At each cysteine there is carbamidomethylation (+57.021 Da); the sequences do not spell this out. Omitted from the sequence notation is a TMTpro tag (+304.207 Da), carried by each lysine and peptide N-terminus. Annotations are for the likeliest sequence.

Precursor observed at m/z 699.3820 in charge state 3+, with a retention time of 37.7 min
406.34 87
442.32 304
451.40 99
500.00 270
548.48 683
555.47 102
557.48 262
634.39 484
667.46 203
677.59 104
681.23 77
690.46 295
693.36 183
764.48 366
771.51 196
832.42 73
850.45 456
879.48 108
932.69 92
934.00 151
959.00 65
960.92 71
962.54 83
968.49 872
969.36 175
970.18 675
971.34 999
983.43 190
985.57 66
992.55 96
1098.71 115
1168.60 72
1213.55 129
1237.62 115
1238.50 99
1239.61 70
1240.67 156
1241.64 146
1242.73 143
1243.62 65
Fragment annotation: y2 2+ = 442.32 | y1 = 451.40 | y3 2+ = 500.00 | b2 = 555.47 | y4 2+ = 557.48 | b3-H2O = 634.39 | precursor-H2O 3+ = 693.36 | y8 2+ = 771.51 | b5-H2O = 850.45 | b6 = 983.43 | b7 = 1098.71 | b8 = 1213.55
Peptide call: SYPSEDDDKK
Conf.: confident, 99%
Mods: only the fixed ones
Calculated monoisotopic mass: 2095.1255 Da
Mass error: -0.6 ppm
Matched intensity: 31%
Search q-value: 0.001
From protein: Chromobox protein homolog 1 (CBX1, P83916)
Precursor neutral mass: 2095.124 Da
Peptide ends: one end was not made by the enzyme

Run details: Sampled organism(s): Homo sapiens. Recorded for this sample: material: cultured cells; health: pancreatic ductal adenocarcinoma (KRAS mutant); extract: total peptides (global proteome); multiplexed conditions: SCH772984 1 uM vs vehicle (DMSO), 1 h and 24 h; fraction: 16. The peptides come from proteins digested with trypsin. Peptides were fragmented with CID and the spectra were recorded on Orbitrap Fusion Lumos. Low-resolution MS/MS; allow 0.5 m/z on fragment masses.